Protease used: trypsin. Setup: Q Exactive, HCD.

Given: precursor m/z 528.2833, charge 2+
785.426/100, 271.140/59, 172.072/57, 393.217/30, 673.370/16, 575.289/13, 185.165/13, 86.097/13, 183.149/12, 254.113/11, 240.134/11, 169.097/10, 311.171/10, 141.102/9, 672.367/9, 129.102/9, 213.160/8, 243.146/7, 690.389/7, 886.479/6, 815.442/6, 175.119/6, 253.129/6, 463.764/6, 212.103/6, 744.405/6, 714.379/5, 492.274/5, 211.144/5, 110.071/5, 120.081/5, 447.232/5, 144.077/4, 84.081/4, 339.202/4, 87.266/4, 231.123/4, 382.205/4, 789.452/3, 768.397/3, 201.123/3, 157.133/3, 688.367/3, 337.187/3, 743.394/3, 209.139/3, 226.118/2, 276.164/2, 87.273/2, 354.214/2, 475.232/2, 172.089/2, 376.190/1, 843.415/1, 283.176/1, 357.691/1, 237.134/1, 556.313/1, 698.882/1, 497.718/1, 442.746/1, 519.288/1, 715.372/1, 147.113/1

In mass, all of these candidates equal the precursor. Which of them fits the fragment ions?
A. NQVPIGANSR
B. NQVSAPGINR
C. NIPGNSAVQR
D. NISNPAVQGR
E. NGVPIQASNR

E fits best. Matched b and y ions by option: 4 for A, 3 for B, 2 for C, 1 for D and 10 for E.

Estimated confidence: 99%
Labelled peaks: 785.426 y_7+, 271.140 b_3+, 172.072 b_2+, 393.217 y_7++, 575.289 y_5+, 86.097 immonium L/I, 183.149 PI-CO internal, 254.113 b_3-NH3+, 243.146 a_3+, 175.119 y_1+, 253.129 b_3-H2O+, 211.144 PI internal, 447.232 y_4+, 144.077 a_2+, 339.202 PIQ internal, 768.397 y_7-NH3+, 688.367 y_6+, 376.190 y_3+, 442.746 y_8++